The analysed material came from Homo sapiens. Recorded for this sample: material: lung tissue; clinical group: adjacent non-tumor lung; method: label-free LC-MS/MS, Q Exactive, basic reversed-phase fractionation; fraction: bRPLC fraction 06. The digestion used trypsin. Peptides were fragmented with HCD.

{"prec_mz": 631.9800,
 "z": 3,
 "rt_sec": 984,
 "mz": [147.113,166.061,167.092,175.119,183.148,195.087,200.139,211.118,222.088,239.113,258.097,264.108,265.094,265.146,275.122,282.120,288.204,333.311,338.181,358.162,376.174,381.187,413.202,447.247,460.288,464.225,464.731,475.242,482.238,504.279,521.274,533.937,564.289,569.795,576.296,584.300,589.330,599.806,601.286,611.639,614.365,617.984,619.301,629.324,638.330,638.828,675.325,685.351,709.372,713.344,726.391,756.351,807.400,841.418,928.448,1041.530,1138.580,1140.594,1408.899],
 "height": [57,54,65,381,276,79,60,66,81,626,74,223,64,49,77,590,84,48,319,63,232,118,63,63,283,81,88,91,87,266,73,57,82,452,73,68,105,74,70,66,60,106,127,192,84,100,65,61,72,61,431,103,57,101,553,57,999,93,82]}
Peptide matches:
1. [+43.0058]-THVTHHPISDHEATLR [50%]
2. [+43.0058]-THVTHHPLSDHEATLR [50%]
I/L variants: identical fragment masses.
Measured neutral mass: 1892.918 Da
Labelled peaks, taking the likeliest candidate:
175.12	y1 +R
288.20	y2 +L
460.29	y4 +AT
589.33	y5 +E
726.39	y6 +H
841.42	y7 +D
928.45	y8 +S
464.73	y8^2
1041.53	y9 +I
521.27	y9^2
1138.58	y10 +P
569.80	y10^2
638.33	y11^2 +H
282.12	b2 +[+43.0058]-TH
381.19	b3 +V
482.24	b4 +T
619.30	b5 +H
756.35	b6 +H
709.37	y6-NH3
629.32	y11-H2O^2
264.11	b2-H2O
464.23	b4-H2O
601.29	b5-H2O
211.12	internal TH-CO
239.11	internal TH
338.18	internal HVT
358.16	internal THH-H2O
376.17	internal THH
413.20	internal PISD
475.24	internal HVTH
638.83	y11^2 13C